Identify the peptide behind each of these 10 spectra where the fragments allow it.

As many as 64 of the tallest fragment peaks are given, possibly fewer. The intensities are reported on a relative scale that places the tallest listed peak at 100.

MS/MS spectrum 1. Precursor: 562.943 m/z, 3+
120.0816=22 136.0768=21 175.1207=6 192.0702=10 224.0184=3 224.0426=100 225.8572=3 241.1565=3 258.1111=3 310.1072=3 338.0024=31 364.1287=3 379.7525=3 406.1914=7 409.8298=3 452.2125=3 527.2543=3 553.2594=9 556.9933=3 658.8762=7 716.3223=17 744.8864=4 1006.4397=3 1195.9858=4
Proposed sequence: EGSTLGEALLYFGC[+71.0371]R
Confidence in the match: 0.90
Species: Bacillus subtilis
Peak annotations: 120.0816 F immonium | 136.0768 Y immonium | 716.3223 y5 | 553.2594 y4 | 406.1914 y3 | 175.1207 y1 | 527.2543 b6-H2O

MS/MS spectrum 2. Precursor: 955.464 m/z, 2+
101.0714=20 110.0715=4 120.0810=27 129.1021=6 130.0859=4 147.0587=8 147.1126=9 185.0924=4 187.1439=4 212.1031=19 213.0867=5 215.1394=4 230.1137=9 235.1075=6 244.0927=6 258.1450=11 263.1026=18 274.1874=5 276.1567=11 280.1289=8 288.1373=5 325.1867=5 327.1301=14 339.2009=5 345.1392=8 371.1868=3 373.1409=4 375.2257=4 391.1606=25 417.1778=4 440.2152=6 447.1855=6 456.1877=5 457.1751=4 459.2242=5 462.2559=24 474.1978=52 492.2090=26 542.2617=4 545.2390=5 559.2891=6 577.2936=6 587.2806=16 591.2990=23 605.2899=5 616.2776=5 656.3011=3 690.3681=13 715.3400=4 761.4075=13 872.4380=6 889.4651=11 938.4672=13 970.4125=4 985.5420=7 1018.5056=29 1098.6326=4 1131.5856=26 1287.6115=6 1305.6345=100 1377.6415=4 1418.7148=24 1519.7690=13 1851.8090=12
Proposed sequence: FDQTIC[+71.0371]LEQAVESVEK
Confidence in the match: 0.90
Species: Bacillus subtilis
Peak annotations: 1305.6345 y11 | 474.1978 b4-H2O | 1018.5056 y9 | 120.0810 F immonium | 1131.5856 y10 | 492.2090 b4 | 391.1606 b3 | 462.2559 y4 | 1418.7148 y12 | 591.2990 y5 | 101.0714 Q immonium | 212.1031 int. QT-H2O | 263.1026 b2 | 587.2806 b5-H2O | 327.1301 int. DQT-H2O | 761.4075 y7 | 690.3681 y6 | 1519.7690 y13 | 889.4651 y8 | 258.1450 y2-H2O | 276.1567 y2 | 230.1137 int. QT | 147.1126 y1 | 345.1392 int. DQT | 235.1075 a2 | 129.1021 y1-H2O | 244.0927 int. DQ | 1287.6115 y11-H2O | 872.4380 y8-NH3 | 545.2390 int. C[+71.0371]LEQ | 605.2899 b5 | 288.1373 int. IC[+71.0371] | 417.1778 int. C[+71.0371]LE | 187.1439 int. TI-CO | 130.0859 y1-NH3 | 215.1394 int. TI | 375.2257 y3

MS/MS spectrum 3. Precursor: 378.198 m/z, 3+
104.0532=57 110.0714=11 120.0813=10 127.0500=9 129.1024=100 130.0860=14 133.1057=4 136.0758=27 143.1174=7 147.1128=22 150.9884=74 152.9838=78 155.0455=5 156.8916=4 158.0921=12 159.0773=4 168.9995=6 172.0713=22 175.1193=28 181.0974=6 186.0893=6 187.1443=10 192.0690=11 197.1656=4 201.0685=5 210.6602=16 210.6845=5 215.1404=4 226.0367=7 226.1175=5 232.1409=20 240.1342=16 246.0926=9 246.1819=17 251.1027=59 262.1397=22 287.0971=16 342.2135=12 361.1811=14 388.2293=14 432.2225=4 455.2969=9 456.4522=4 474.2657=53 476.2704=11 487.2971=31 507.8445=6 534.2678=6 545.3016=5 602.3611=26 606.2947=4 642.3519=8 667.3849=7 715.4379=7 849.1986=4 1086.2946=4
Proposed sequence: MNGDIKIEGR
Confidence in the match: 0.99
Formula: C46H81N15O16S
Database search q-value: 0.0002
Species: Bacillus subtilis
Peak annotations: 104.0532 M immonium | 474.2657 y4 | 175.1193 y1 | 602.3611 y5 | 232.1409 y2 | 287.0971 int. NGD | 361.1811 y3 | 158.0921 y1-NH3 | 246.0926 b2 | 715.4379 y6 | 181.0974 y3++

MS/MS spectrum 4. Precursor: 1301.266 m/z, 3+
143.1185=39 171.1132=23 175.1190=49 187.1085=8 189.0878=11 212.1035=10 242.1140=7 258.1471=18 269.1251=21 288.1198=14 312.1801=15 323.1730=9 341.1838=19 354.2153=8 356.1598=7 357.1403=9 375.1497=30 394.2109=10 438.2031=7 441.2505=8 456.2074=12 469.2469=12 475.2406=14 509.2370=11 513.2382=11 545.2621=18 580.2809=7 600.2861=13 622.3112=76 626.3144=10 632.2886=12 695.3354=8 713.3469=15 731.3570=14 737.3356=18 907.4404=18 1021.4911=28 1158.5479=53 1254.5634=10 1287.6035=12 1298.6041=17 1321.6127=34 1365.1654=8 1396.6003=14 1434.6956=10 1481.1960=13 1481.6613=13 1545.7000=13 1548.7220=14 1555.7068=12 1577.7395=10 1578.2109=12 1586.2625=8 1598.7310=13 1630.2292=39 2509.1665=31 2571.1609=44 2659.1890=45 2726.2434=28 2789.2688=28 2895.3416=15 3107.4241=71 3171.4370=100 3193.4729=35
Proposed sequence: GLSTADVSPNGIMSPFDESM[Oxidation]TSLNLYHNGIDFYHR
Confidence in the match: 0.70
Alternatives: GLSTADVSPNGIM[Oxidation]SPFDESMTSLNLYHNGIDFYHR - 0.20
Same sequence; the site is what is uncertain.
Species: Bacillus subtilis
Peak annotations, assuming the first: 3171.4370 y27 | 622.3112 y4 | 3107.4241 y27-CH4SO | 1158.5479 y9 | 175.1190 y1 | 2659.1890 y22 | 143.1185 a2 | 1321.6127 y10 | 375.1497 int. STAD | 1021.4911 y8 | 2726.2434 b26-H2O | 171.1132 b2 | 269.1251 int. PNG | 341.1838 b4-H2O | 737.3356 y5 | 907.4404 y7 | 258.1471 b3 | 545.2621 b6 | 713.3469 b8-H2O | 312.1801 y2 | 1548.7220 y12 | 288.1198 int. TAD | 475.2406 y3 | 731.3570 b8 | 600.2861 int. PNGIMS | 189.0878 int. ST | 212.1035 int. PN | 1434.6956 y11 | 626.3144 b7-H2O | 187.1085 int. VS | 356.1598 int. SPNG

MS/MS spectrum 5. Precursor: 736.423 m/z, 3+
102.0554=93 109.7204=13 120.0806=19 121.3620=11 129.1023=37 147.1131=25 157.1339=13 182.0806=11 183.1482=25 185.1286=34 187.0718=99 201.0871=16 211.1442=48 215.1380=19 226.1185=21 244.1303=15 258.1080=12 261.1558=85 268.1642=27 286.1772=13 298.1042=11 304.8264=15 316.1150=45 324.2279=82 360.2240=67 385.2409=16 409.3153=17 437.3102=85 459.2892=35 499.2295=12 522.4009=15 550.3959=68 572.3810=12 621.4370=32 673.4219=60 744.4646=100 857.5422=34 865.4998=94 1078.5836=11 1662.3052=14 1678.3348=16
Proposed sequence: PLLLIAEDVEGEALATLVVNK
Confidence in the match: 0.90
Formula: C100H171N23O32
Peak annotations: 744.4646 y7 | 187.0718 int. EG | 865.4998 b8 | 102.0554 E immonium | 261.1558 y2 | 437.3102 b4 | 324.2279 b3 | 550.3959 b5 | 360.2240 y3 | 673.4219 y6 | 211.1442 b2 | 316.1150 int. AED | 129.1023 y1-H2O | 459.2892 y4 | 857.5422 y8 | 185.1286 int. IA | 621.4370 b6 | 268.1642 int. LAT-H2O | 183.1482 a2 | 147.1131 y1 | 215.1380 int. TL | 409.3153 a4 | 201.0871 int. AE | 244.1303 y2-NH3 | 522.4009 a5 | 286.1772 int. LAT | 157.1339 int. IA-CO | 258.1080 int. GEA | 572.3810 y5 | 298.1042 int. AED-H2O

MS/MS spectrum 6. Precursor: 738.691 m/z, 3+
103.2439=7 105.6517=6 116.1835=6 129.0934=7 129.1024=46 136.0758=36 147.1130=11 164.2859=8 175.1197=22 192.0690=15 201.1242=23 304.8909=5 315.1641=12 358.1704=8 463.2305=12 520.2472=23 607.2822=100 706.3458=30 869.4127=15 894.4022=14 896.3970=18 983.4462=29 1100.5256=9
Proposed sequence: DNKVTEGSTVSINYVSGSSNR
Confidence in the match: 0.90
Formula: C90H148N28O37
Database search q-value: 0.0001
Species: Bacillus subtilis
Peak annotations: 607.2822 y6 | 136.0758 Y immonium | 706.3458 y7 | 983.4462 y9 | 201.1242 int. VT | 520.2472 y5 | 175.1197 y1 | 869.4127 y8 | 463.2305 y4 | 315.1641 int. SIN | 1100.5256 b11-H2O | 358.1704 b3

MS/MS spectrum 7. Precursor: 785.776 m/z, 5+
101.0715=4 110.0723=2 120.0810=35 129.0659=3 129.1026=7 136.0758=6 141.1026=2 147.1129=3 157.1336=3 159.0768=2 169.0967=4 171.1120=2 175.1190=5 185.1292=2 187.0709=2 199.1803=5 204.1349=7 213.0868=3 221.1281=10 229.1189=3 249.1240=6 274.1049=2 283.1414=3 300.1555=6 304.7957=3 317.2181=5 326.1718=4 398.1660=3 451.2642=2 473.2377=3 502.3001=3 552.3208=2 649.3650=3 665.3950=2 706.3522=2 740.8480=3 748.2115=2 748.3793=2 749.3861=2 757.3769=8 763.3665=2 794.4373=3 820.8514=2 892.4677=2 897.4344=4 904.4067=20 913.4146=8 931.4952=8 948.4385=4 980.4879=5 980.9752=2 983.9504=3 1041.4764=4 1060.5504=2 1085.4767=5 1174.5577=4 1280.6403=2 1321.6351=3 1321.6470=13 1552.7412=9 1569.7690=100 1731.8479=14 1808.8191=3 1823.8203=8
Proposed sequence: GAQTASHM[Oxidation]IKPDLFFALDASPANDMSGDKNEFGQLGK
Confidence in the match: 0.90
Formula: C170H262N46O57S2
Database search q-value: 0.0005
Species: Bacillus subtilis
Peak annotations: 120.0810 F immonium | 904.4067 y17++ | 1731.8479 b16 | 757.3769 b14++ | 913.4146 b9 | 129.1026 y1-H2O | 204.1349 y2 | 300.1555 int. ALD | 317.2181 y3 | 980.4879 b18++ | 326.1718 int. PDL | 101.0715 a2 | 473.2377 int. PDLF | 502.3001 y5 | 147.1129 y1 | 283.1414 int. PAN | 649.3650 y6 | 398.1660 int. PAND | 129.0659 b2 | 110.0723 H immonium | 892.4677 y8 | 274.1049 int. DAS | 748.3793 b14-H2O++

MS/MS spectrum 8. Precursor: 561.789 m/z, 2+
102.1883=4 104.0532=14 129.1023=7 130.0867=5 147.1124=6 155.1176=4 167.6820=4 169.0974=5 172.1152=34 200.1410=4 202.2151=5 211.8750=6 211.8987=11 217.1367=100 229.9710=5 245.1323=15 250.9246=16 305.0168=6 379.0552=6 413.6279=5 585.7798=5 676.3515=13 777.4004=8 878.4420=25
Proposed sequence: MITTGTIEEK
Confidence in the match: 0.90
Formula: C47H83N11O18S
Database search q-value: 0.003
Species: Bacillus subtilis
Peak annotations: 217.1367 a2 | 878.4420 y8 | 245.1323 b2 | 104.0532 M immonium | 676.3515 y6 | 777.4004 y7 | 129.1023 y1-H2O | 147.1124 y1 | 130.0867 y1-NH3

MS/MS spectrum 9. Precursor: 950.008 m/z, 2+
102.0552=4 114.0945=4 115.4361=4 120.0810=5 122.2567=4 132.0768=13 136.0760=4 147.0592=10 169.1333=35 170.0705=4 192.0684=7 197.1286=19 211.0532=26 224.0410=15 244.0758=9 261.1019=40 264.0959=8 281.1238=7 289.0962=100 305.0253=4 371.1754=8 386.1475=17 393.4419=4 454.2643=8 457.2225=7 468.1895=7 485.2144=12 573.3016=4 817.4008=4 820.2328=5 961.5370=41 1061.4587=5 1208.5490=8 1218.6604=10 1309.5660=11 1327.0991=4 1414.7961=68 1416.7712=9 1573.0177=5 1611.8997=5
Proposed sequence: NC[+71.0371]PVPVGTVPIYQALEK
Confidence in the match: 0.90
Species: Bacillus subtilis
Peak annotations: 289.0962 b2 | 1414.7961 y13 | 961.5370 y8 | 261.1019 a2 | 169.1333 int. PV-CO | 197.1286 int. PV | 386.1475 b3 | 485.2144 b4 | 1218.6604 y11 | 454.2643 int. PVGTV | 371.1754 int. C[+71.0371]PV | 468.1895 b4-NH3 | 457.2225 a4 | 136.0760 Y immonium | 573.3016 int. PIYQA | 102.0552 E immonium

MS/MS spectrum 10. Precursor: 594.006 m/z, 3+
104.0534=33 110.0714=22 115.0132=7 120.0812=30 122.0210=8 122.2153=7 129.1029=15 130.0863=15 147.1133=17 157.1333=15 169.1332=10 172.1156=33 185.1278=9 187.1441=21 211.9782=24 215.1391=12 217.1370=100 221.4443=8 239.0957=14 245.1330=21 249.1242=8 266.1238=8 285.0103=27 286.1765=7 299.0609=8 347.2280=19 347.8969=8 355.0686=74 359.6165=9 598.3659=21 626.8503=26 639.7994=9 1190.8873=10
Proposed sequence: MLALVHQELGVELSLK
Confidence in the match: 0.90
Formula: C80H138N20O23S
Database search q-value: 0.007
Species: Bacillus subtilis
Peak annotations: 217.1370 a2 | 104.0534 M immonium | 626.8503 y11++ | 110.0714 H immonium | 245.1330 b2 | 347.2280 y3 | 147.1133 y1 | 130.0863 y1-NH3 | 129.1029 y1-H2O | 286.1765 y5-H2O++

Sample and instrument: Organism: Bacillus subtilis subsp. subtilis str. 168. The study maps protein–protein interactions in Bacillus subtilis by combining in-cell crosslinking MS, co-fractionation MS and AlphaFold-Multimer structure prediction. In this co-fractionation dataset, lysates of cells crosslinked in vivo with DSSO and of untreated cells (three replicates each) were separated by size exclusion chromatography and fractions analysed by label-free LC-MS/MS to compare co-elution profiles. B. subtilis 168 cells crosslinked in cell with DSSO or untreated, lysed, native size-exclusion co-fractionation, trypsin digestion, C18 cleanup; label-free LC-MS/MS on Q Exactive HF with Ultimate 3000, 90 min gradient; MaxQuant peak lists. The digestion used trypsin.